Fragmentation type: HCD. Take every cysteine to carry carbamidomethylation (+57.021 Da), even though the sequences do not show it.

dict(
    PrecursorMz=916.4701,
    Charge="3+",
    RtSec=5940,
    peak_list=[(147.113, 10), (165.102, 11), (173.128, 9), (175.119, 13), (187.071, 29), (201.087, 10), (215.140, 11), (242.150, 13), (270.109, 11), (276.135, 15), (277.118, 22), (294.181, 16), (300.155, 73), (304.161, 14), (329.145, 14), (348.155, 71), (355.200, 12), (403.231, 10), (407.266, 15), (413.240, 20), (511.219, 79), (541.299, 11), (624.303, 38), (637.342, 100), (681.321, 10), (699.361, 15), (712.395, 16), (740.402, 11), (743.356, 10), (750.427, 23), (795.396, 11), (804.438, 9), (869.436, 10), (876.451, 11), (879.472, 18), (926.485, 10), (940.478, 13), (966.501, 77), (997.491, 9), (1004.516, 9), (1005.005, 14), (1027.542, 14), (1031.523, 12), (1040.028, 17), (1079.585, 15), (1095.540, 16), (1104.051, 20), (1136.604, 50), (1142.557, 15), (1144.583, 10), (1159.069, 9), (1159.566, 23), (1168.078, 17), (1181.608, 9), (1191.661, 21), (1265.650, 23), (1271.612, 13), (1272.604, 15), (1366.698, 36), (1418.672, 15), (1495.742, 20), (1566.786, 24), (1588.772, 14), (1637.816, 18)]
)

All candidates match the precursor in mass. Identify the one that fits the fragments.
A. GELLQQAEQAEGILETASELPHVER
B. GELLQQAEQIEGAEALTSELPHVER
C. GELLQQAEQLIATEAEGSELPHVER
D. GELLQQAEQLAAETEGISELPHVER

D, peptide GELLQQAEQLAAETEGISELPHVER. Ion types: b and y; matched: 18 for A, 19 for B, 19 for C and 24 for D.

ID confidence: 99%
Fragment annotation: 175.12 [y(1)], 187.07 [b(2)], 201.09 [AE internal], 242.15 [LQ internal], 300.16 [b(3)], 304.16 [y(2)], 329.15 [QAE internal], 403.23 [y(3)], 413.24 [b(4)], 541.30 [b(5)], 637.34 [y(5)], 750.43 [y(6)], 869.44 [b(8)], 879.47 [y(7)], 966.50 [y(8)], 997.49 [b(9)], 1040.03 [y(19)^2], 1079.59 [y(9)], 1095.54 [y(20)-NH3^2], 1104.05 [y(20)^2], 1136.60 [y(10)], 1159.07 [y(21)-H2O^2], 1159.57 [y(21)-NH3^2], 1168.08 [y(21)^2], 1181.61 [b(11)], 1265.65 [y(11)], 1366.70 [y(12)], 1495.74 [y(13)], 1566.79 [y(14)], 1637.82 [y(15)]